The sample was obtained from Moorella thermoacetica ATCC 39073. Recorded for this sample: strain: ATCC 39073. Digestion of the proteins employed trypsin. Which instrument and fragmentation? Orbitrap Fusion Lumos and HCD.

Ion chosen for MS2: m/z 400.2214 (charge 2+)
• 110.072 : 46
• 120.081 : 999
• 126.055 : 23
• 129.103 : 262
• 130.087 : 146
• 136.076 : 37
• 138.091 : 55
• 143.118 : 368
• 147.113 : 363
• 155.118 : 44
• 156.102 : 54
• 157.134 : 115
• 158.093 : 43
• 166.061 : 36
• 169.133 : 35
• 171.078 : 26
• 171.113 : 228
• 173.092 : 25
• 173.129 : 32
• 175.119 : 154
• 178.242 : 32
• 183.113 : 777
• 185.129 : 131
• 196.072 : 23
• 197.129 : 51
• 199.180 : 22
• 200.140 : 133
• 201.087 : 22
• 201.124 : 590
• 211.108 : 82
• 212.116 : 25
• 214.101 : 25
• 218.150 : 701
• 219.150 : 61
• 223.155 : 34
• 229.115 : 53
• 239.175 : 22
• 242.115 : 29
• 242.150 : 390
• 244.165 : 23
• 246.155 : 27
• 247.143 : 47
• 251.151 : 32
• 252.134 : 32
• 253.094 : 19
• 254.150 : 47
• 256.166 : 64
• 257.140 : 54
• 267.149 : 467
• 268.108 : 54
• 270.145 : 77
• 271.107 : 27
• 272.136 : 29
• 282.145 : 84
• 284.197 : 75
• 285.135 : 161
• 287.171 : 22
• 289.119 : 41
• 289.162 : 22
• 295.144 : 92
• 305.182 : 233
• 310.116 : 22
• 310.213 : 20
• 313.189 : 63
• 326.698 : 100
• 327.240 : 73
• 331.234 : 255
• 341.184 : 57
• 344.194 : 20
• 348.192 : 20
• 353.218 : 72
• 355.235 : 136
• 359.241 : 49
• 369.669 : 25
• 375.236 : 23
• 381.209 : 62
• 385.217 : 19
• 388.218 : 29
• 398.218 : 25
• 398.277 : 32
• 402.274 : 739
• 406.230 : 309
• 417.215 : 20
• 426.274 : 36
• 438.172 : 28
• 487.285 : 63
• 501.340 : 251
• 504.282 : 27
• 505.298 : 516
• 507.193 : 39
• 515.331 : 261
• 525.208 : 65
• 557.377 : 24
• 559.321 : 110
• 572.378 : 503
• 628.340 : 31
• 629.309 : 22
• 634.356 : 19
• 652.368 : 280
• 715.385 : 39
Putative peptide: FFVTSAK - confident, 99%
Mass error: +0.8 ppm; Intensity explained: 42%; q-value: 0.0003
Peaks accounted for:
147.113  y1
218.150  y2
305.182  y3
406.230  y4
505.298  y5
652.368  y6
295.144  b2
129.103  y1-H2O
130.087  y1-NH3
200.140  y2-H2O
201.124  y2-NH3
287.171  y3-H2O
388.218  y4-H2O
487.285  y5-H2O
634.356  y6-H2O
267.149  a2
348.192  internal FVT
120.081  immonium F
Likely interfering peptide: HDGQSLAEIAR [z=3] - y1 175.119, y2 246.155, b2 253.094, b3 310.116, y3 359.241, b4 438.172, b5 525.208, y5 559.321